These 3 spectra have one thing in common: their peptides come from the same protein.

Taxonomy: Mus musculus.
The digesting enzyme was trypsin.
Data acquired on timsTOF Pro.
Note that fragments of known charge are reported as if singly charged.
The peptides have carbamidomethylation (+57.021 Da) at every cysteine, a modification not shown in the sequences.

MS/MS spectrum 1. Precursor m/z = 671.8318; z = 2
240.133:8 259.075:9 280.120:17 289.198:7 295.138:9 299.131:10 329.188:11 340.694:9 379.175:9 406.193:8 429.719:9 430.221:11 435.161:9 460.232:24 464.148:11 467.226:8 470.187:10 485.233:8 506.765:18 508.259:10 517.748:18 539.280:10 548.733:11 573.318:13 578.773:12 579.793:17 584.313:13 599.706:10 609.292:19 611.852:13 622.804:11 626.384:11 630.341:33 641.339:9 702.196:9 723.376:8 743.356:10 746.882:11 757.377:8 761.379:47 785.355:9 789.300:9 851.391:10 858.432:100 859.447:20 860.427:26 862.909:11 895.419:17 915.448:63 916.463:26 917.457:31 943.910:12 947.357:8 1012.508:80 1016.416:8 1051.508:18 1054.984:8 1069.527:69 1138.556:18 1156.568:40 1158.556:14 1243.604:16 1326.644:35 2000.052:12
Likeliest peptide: VSSGPGPMGLMGPR (0.99)
Ion assignments:
* 329.188 = y3
* 460.232 = y4
* 573.318 = y5
* 630.341 = y6
* 761.379 = y7
* 858.432 = y8
* 429.719 = y8^2+
* 915.448 = y9
* 1012.508 = y10
* 506.765 = y10^2+
* 1069.527 = y11
* 1156.568 = y12
* 578.773 = y12^2+
* 1243.604 = y13
* 485.233 = b6
* 1138.556 = y12-H2O
* 467.226 = b6-H2O

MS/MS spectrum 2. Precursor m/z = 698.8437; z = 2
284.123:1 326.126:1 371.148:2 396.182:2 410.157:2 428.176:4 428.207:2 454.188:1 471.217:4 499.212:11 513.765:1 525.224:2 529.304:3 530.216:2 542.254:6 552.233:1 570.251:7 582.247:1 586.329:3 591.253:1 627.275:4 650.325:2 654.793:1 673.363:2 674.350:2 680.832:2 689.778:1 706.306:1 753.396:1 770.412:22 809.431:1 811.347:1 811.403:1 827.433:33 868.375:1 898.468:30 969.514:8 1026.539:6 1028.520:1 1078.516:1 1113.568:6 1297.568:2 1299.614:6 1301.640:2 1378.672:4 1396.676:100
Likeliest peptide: PGESGAAGPSGPIGSR (0.99)
Ion assignments:
* 529.304 = y5
* 586.329 = y6
* 673.363 = y7
* 770.412 = y8
* 827.433 = y9
* 898.468 = y10
* 969.514 = y11
* 1026.539 = y12
* 513.765 = y12^2+
* 1113.568 = y13
* 1299.614 = y15
* 650.325 = y15^2+
* 284.123 = b3
* 428.176 = b5
* 499.212 = b6
* 570.251 = b7
* 627.275 = b8
* 811.347 = b10
* 868.375 = b11
* 1078.516 = b13
* 753.396 = y8-NH3
* 809.431 = y9-H2O
* 552.233 = b7-H2O
* 706.306 = b9-H2O
* 471.217 = a6
* 542.254 = a7
* 1396.676 = precursor

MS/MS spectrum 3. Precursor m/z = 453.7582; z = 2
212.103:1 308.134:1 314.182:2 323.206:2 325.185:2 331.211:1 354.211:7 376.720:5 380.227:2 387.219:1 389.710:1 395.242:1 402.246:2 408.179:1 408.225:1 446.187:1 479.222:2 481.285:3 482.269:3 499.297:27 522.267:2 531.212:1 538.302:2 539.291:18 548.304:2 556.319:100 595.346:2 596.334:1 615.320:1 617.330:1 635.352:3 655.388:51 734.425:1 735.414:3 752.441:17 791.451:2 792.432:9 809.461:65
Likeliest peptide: PGPVGPAGVR (0.99)
Ion assignments:
* 331.211 = y3
* 402.246 = y4
* 499.297 = y5
* 556.319 = y6
* 655.388 = y7
* 752.441 = y8
* 376.720 = y8^2+
* 809.461 = y9
* 408.225 = b5
* 314.182 = y3-NH3
* 482.269 = y5-NH3
* 539.291 = y6-NH3
* 735.414 = y8-NH3
* 792.432 = y9-NH3
* 615.320 = b8-H2O
* 380.227 = a5
* 325.185 = int VGPA

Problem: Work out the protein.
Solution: Collagen alpha-2(I) chain (Col1a2, Q01149).

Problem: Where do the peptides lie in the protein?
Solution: VSSGPGPMGLMGPR (92-105), PGESGAAGPSGPIGSR (600-615), PGPVGPAGVR (1077-1086).

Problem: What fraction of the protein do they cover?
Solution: 3% of the protein: 40 of 1372 residues.